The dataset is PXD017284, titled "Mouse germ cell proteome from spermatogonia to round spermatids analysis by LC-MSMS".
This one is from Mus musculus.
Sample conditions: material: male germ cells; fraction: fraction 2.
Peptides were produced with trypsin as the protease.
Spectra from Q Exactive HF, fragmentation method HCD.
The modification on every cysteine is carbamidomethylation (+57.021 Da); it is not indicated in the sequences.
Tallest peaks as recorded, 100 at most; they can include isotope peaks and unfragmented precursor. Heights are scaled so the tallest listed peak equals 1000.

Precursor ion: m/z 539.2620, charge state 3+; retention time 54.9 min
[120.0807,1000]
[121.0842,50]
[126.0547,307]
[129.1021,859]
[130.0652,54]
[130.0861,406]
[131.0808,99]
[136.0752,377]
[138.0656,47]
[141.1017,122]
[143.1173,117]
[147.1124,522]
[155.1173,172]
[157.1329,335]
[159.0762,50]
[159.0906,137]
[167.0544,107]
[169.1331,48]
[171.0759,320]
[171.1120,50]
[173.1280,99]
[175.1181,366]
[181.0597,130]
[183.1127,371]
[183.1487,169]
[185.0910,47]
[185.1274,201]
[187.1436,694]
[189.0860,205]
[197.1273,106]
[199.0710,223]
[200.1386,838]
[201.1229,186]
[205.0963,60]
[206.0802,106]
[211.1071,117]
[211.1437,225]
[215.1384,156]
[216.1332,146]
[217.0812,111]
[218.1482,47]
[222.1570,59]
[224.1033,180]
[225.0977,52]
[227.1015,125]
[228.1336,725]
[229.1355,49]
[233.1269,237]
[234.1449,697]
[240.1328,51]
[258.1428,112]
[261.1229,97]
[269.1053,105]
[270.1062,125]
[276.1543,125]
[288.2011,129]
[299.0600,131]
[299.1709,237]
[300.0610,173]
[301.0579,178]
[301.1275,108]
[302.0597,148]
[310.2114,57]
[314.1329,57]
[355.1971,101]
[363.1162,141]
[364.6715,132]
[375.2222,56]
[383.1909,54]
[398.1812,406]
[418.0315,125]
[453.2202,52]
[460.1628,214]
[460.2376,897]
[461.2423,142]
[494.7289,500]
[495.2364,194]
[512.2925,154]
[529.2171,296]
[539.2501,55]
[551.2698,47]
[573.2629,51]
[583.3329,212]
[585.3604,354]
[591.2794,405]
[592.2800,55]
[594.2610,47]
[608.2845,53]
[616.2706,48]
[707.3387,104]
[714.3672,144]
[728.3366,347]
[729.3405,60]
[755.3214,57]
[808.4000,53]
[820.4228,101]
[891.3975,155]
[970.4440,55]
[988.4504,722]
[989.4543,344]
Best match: ESALNLPYHMPESK
Probability correct: 0.99
Modifications: none | Chemical formula: C71H110N18O23S | Monoisotopic mass: 1614.7712 Da | Precursor error: -4.3 ppm | Matched intensity: 42% | Bonds covered: 9 of 13 | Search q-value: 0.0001 | Protein match: Claspin (Clspn, Q80YR7) | Position in protein: 294-307 | Protein's organism: Mus musculus | Observed mass: 1614.764 Da
Fragment assignments:
| m/z | ion |
|---|---|
| 147.1124 | y1 |
| 234.1449 | y2 |
| 460.2376 | y4 |
| 591.2794 | y5 |
| 728.3366 | y6 |
| 364.6715 | y6²⁺ |
| 891.3975 | y7 |
| 988.4504 | y8 |
| 494.7289 | y8²⁺ |
| 551.2698 | y9²⁺ |
| 217.0812 | b2 |
| 129.1021 | y1-H2O |
| 130.0861 | y1-NH3 |
| 216.1332 | y2-H2O |
| 573.2629 | y5-H2O |
| 970.4440 | y8-H2O |
| 199.0710 | b2-H2O |
| 270.1062 | b3-H2O |
| 383.1909 | b4-H2O |
| 189.0860 | a2 |
| 299.1709 | int. ALN |
| 314.1329 | int. PES |
| 398.1812 | int. PYH |
| 529.2171 | int. PYHM |
| 136.0752 | imm. Y |
| 461.2423 | y4 isotope |
| 592.2800 | y5 isotope |
| 729.3405 | y6 isotope |
| 989.4543 | y8 isotope |